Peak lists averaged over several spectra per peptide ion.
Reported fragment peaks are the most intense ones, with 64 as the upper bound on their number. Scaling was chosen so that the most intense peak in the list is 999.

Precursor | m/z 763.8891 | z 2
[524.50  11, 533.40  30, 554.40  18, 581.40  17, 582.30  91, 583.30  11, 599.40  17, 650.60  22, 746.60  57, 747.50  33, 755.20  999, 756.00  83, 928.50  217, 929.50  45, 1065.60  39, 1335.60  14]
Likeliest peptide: QVAYHPSNNELVR
Confidence: fairly high
Formula: C66H103N21O21
Calculated mass: 1525.7637 Da
Share of listed intensity explained: 88%
Cleavages seen: 3 of 12
Annotated peaks:
[524.50  11 unassigned, 533.40  30 y9^2, 554.40  18 unassigned, 581.40  17 b5-H2O, 582.30  91 b5-NH3, 583.30  11 b5-NH3 iso1, 599.40  17 b5, 650.60  22 y11^2, 746.60  57 unassigned, 747.50  33 unassigned, 755.20  999 p-H2O^2, 756.00  83 unassigned, 928.50  217 y8, 929.50  45 y8 iso1, 1065.60  39 y9, 1335.60  14 b12-NH3]

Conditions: Derived from Schizosaccharomyces pombe. Tandem mass spectra were obtained by CID. Fragment masses are of low resolution, good to about 0.5 m/z.